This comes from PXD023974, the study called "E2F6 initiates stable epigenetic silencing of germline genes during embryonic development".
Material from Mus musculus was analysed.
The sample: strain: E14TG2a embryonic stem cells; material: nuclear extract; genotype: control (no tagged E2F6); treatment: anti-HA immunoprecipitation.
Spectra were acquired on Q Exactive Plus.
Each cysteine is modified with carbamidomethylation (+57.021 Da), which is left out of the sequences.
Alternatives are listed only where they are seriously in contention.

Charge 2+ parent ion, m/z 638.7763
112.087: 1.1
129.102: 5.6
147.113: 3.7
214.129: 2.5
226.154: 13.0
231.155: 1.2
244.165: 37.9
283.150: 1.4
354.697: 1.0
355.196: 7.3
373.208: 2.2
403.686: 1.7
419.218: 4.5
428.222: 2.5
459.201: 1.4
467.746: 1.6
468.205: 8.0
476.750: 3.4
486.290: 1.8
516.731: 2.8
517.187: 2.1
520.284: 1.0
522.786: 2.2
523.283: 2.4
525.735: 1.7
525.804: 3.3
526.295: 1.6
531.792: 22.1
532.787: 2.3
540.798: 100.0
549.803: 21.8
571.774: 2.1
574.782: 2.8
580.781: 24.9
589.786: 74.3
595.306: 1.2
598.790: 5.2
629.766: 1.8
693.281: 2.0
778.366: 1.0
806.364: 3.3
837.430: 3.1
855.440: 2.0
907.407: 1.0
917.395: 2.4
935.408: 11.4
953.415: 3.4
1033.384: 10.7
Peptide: RGS(+79.97)RSS(+79.97)IEPK, tentative, 55% or RGS(+79.97)RS(+79.97)SIEPK, doubtful, 35% or RGSRS(+79.97)S(+79.97)IEPK, doubtful, 10%
Organism: Mus musculus | Neutral mass: 1275.538 Da
Fragment annotation (first sequence):
112.087: 1.1 "Imm-R-17"
129.102: 5.6 "y1-18"
147.113: 3.7 "y1"
214.129: 2.5 "b2"
226.154: 13.0 "y2-18"
231.155: 1.2 "none"
244.165: 37.9 "y2"
283.150: 1.4 "b3-98"
354.697: 1.0 "none"
355.196: 7.3 "y3-18"
373.208: 2.2 "y3"
403.686: 1.7 "b7-98^2"
419.218: 4.5 "none"
428.222: 2.5 "none"
459.201: 1.4 "none"
467.746: 1.6 "none"
468.205: 8.0 "b8-98^2"
476.750: 3.4 "none"
486.290: 1.8 "y4"
516.731: 2.8 "b9-98^2"
517.187: 2.1 "none"
520.284: 1.0 "none"
522.786: 2.2 "none"
523.283: 2.4 "none"
525.735: 1.7 "none"
525.804: 3.3 "none"
526.295: 1.6 "none"
531.792: 22.1 "none"
532.787: 2.3 "none"
540.798: 100.0 "none"
549.803: 21.8 "none"
571.774: 2.1 "none"
574.782: 2.8 "none"
580.781: 24.9 "none"
589.786: 74.3 "precursor-98^2"
595.306: 1.2 "none"
598.790: 5.2 "none"
629.766: 1.8 "precursor-18^2"
693.281: 2.0 "b6-98"
778.366: 1.0 "none"
806.364: 3.3 "b7-98"
837.430: 3.1 "none"
855.440: 2.0 "none"
907.407: 1.0 "none"
917.395: 2.4 "none"
935.408: 11.4 "b8-98"
953.415: 3.4 "none"
1033.384: 10.7 "b8"